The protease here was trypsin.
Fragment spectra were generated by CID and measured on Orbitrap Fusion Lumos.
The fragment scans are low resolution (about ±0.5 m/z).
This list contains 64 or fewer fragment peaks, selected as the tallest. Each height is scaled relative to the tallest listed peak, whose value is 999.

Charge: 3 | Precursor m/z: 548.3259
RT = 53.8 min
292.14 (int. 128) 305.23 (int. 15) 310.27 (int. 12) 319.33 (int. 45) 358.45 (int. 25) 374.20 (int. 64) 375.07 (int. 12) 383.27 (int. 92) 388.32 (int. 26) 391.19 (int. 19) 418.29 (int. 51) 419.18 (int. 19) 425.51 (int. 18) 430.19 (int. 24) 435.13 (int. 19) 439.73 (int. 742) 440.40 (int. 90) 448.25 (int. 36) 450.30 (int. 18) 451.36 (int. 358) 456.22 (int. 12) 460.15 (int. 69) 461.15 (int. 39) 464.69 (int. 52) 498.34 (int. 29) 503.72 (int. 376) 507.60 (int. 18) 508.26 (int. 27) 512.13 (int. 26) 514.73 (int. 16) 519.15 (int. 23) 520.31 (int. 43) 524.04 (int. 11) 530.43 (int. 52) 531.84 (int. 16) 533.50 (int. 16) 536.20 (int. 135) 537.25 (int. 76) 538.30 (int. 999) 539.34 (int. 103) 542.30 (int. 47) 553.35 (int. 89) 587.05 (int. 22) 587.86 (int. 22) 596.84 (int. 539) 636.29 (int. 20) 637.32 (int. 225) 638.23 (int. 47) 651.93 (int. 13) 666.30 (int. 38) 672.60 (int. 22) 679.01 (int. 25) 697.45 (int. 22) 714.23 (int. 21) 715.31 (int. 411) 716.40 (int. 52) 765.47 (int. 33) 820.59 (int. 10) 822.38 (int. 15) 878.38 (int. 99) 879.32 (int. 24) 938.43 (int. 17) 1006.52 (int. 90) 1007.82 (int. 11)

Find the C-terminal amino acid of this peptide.
It is lysine (K).

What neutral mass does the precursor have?
1641.956 Da, i.e. (m/z − 1.00728) × 3.

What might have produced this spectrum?
#1 (+304.21)-LEPAYQVSK(+304.21) (0.99)

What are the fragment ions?
319.33: y3++; 383.27: y4++; 418.29: b1+; 419.18: b1+ isotope; 439.73: b5++; 451.36: y1+; 464.69: y5++; 503.72: b6++; 520.31: y2-H2O+; 538.30: y2+; 539.34: y2+ isotope; 553.35: b7++; 596.84: b8++; 637.32: y3+; 638.23: y3+ isotope; 715.31: b4+; 716.40: b4+ isotope; 765.47: y4+; 878.38: b5+; 879.32: b5+ isotope; 1006.52: b6+

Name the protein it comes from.
Myosin-binding protein C, cardiac-type (MYBPC3, Q14896), residues 369 to 377.

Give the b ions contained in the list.
b1, b4, b5, b6, b7 and b8.

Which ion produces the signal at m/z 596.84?
The ion b8++ gives the peak at m/z 596.84; it corresponds to the first 8 residues (LEPAYQVS), charge 2+.